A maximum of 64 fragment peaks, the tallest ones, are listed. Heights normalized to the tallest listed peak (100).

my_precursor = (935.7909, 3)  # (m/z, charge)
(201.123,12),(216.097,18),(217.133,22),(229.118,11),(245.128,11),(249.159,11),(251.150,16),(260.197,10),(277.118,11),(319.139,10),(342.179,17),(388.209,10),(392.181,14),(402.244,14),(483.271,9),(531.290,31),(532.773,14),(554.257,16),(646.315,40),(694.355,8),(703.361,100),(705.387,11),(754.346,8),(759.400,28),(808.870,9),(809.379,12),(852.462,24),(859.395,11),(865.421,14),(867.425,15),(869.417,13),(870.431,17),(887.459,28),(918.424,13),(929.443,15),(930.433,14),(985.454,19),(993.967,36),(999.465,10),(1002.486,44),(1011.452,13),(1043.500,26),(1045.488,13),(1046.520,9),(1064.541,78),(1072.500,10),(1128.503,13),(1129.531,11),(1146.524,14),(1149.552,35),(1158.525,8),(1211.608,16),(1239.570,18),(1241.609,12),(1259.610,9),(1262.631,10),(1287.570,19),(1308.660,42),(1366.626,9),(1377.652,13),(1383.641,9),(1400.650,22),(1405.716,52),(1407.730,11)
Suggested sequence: SQNGFYKGEFELPPFPDFGTWTIK (probable)
Modifications: none
Molecular formula: C135H185N29O37
Mass error: +0.8 ppm
Bonds covered: 11 of 23
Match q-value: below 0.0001
Taxon: Dreissena polymorpha
Neutral mass: 2804.351 Da
Ions assigned:
(201.123,12) = ?,(216.097,18) = b2,(217.133,22) = PF-CO internal,(229.118,11) = ?,(245.128,11) = PF internal,(249.159,11) = ?,(251.150,16) = ?,(260.197,10) = y2,(277.118,11) = EF internal,(319.139,10) = NGF internal,(342.179,17) = PPF internal,(388.209,10) = ?,(392.181,14) = ?,(402.244,14) = ?,(483.271,9) = ?,(531.290,31) = ?,(532.773,14) = y9 2+,(554.257,16) = PPFPD internal,(646.315,40) = y11-NH3 2+,(694.355,8) = y12-H2O 2+,(703.361,100) = y12 2+,(705.387,11) = y6,(754.346,8) = ?,(759.400,28) = ?,(808.870,9) = ?,(809.379,12) = ?,(852.462,24) = y7,(859.395,11) = ?,(865.421,14) = ?,(867.425,15) = ?,(869.417,13) = ?,(870.431,17) = ?,(887.459,28) = ?,(918.424,13) = ?,(929.443,15) = ?,(930.433,14) = ?,(985.454,19) = ?,(993.967,36) = ?,(999.465,10) = ?,(1002.486,44) = ?,(1011.452,13) = b9,(1043.500,26) = ?,(1045.488,13) = ?,(1046.520,9) = ?,(1064.541,78) = y9,(1072.500,10) = ?,(1128.503,13) = ?,(1129.531,11) = ?,(1146.524,14) = ?,(1149.552,35) = ?,(1158.525,8) = b10,(1211.608,16) = y10,(1239.570,18) = ?,(1241.609,12) = ?,(1259.610,9) = ?,(1262.631,10) = ?,(1287.570,19) = b11,(1308.660,42) = y11,(1366.626,9) = ?,(1377.652,13) = ?,(1383.641,9) = ?,(1400.650,22) = b12,(1405.716,52) = y12,(1407.730,11) = ?

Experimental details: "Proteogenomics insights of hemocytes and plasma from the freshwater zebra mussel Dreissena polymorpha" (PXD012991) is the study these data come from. Organism of origin: Dreissena polymorpha. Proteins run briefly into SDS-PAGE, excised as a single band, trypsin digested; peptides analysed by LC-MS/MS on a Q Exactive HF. The digestion used trypsin.